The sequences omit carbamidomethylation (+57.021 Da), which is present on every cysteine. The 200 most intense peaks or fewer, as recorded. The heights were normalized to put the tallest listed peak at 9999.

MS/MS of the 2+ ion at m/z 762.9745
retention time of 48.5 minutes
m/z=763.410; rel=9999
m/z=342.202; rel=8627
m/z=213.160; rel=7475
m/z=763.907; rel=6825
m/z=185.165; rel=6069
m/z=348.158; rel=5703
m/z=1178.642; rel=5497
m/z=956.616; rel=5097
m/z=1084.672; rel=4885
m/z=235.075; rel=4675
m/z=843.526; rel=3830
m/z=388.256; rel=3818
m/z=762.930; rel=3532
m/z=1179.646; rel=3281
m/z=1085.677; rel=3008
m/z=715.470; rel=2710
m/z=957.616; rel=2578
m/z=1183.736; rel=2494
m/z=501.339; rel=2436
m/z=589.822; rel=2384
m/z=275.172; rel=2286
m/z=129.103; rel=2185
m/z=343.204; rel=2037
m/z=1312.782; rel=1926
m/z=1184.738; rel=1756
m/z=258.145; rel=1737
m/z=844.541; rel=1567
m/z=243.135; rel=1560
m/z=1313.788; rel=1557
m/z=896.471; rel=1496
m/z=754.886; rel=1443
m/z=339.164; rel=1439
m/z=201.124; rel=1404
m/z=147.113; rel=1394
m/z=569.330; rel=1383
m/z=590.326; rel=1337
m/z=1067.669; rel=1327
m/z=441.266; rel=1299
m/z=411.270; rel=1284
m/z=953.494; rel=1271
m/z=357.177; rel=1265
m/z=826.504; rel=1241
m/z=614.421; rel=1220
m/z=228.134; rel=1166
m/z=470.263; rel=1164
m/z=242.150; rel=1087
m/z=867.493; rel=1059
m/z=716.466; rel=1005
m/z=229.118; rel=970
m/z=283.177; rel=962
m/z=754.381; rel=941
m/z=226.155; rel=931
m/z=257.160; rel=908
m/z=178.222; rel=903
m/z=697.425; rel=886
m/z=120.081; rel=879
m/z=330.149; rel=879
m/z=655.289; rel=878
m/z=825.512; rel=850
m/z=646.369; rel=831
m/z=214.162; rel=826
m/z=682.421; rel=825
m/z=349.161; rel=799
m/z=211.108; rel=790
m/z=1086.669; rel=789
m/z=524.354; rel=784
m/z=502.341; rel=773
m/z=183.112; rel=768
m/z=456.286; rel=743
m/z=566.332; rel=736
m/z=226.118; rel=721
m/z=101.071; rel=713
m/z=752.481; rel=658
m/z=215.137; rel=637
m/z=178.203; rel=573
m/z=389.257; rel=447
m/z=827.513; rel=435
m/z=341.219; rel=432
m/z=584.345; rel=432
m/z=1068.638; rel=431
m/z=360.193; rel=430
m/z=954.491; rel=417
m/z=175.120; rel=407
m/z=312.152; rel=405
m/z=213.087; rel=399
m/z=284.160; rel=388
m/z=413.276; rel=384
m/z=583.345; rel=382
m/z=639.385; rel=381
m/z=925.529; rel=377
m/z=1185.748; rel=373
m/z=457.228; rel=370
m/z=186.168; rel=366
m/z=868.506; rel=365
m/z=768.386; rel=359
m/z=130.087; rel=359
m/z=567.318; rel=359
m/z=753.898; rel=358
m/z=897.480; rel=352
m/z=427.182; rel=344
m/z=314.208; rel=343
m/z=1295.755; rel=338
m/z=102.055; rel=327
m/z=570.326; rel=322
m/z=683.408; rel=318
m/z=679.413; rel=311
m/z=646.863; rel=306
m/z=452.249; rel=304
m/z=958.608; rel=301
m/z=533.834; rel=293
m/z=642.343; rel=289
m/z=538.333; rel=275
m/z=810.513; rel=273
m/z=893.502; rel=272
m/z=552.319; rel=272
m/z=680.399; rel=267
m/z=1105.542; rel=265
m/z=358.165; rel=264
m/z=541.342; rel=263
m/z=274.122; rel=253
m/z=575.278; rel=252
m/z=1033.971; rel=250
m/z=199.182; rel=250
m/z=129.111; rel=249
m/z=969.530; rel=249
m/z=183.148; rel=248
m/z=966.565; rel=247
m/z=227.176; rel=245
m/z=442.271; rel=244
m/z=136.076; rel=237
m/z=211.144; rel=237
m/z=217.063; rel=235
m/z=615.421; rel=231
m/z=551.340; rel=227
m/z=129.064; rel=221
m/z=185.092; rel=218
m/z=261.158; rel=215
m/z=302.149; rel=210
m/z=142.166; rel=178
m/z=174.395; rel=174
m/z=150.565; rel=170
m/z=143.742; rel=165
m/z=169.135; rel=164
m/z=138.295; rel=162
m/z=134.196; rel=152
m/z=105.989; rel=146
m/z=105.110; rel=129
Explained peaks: 147.11 (y1+ +K), 275.17 (y2+ +Q), 388.26 (y3+ +I), 501.34 (y4+ +I), 614.42 (y5+ +L), 715.47 (y6+ +T), 843.53 (y7+ +Q), 956.62 (y8+ +I), 1084.67 (y9+ +Q), 1183.74 (y10+ +V), 1312.78 (y11+ +E), 213.16 (b2+ +VL), 342.20 (b3+ +E), 441.27 (b4+ +V), 569.33 (b5+ +Q), 682.42 (b6+ +I), 129.10 (y1-H2O+), 130.09 (y1-NH3+), 257.16 (y2-H2O+), 258.15 (y2-NH3+), 825.51 (y7-H2O+), 826.50 (y7-NH3+), 533.83 (y9-H2O++), 1295.76 (y11-NH3+), 893.50 (b8-H2O+), 185.17 (a2+), 314.21 (a3+), 413.28 (a4+), 541.34 (a5+), 199.18 (int LI-CO), 201.12 (int EV-CO), 211.11 (int EV-H2O), 215.14 (int TL), 227.18 (int LI), 228.13 (int VQ), 229.12 (int EV), 242.15 (int QI), 243.14 (int LE), 339.16 (int EVQ-H2O), 341.22 (int VQI), 357.18 (int EVQ), 456.29 (int IQTL), 470.26 (int LEVQ), 101.07 (immonium Q), 102.06 (immonium E), 186.17 (a2+ 13C), 214.16 (b2+ 13C), 343.20 (b3+ 13C), 389.26 (y3+ 13C), 442.27 (b4+ 13C), 502.34 (y4+ 13C), 570.33 (b5+ 13C), 615.42 (y5+ 13C), 716.47 (y6+ 13C), 827.51 (y7-NH3+ 13C), 844.54 (y7+ 13C), 957.62 (y8+ 13C), 958.61 (y8+ 13C2), 1085.68 (y9+ 13C), 1086.67 (y9+ 13C2), 1184.74 (y10+ 13C), 1185.75 (y10+ 13C2), 1313.79 (y11+ 13C)
Sequence: VLEVQIQTLIIQK, 0.99
Molecular formula: C70H125N17O20
Calculated mass: 1523.9287 Da
Mass error: +3.8 ppm
Intensity explained: 56%
Bonds covered: 11 of 12
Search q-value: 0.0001
Precursor neutral mass: 1523.934 Da
Stretches of unproven order: V1-L2

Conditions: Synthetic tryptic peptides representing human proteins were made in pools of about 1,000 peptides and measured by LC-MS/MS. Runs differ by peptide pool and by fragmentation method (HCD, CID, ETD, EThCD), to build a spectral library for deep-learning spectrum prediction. The sample: run type: standard; material: synthetic tryptic peptide pool. Data were collected with HCD fragmentation on Orbitrap Fusion ETD. Source: synthetic peptides.